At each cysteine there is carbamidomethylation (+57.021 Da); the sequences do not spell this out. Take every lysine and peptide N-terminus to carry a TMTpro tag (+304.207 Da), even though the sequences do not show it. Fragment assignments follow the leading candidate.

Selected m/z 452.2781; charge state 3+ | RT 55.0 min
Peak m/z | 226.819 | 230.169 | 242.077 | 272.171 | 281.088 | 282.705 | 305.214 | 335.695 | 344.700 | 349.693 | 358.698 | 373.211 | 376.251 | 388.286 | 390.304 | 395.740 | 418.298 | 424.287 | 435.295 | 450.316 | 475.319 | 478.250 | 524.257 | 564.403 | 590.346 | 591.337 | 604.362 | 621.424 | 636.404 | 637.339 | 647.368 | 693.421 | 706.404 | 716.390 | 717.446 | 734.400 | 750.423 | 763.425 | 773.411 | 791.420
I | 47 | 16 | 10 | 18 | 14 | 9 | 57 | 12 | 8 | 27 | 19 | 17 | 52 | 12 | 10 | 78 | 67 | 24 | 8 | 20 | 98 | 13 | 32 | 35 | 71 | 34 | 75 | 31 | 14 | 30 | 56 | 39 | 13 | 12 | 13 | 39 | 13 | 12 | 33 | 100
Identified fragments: b6+ 791.42; b2+ 475.32; b3+ 590.35; b1+ 418.30; intact tag 305.21; b4+ 647.37; b5+ 734.40; y2+ 564.40; b6-H2O+ 773.41; y3+ 621.42; a5+ 706.40; a6+ 763.43; b5-H2O+ 716.39; a1+ 390.30; y2++ 282.71
Possible sequences:
1. LGDGSGLK (99%)
Molecular formula: C47[13C]14H105N11[15N]4O18
Calculated mass: 1353.8113 Da
Matched intensity: 50%
Bonds covered: 6 of 7
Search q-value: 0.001
Protein: Carboxyl-terminal protease (ctpA, Q6MRC0)
Location: 332-339
Organism: Bdellovibrio bacteriovorus

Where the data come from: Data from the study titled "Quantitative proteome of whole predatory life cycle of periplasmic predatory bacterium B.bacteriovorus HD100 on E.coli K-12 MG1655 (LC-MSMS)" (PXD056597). The sample originates from Bdellovibrio bacteriovorus HD100. Experimental condition: strain: HD100 and K-12 MG1655; material: cell pellet; genotype: wild type; medium: Ca/HEPES buffer. The digest was prepared with trypsin. Note that the instrument was Orbitrap Fusion Lumos.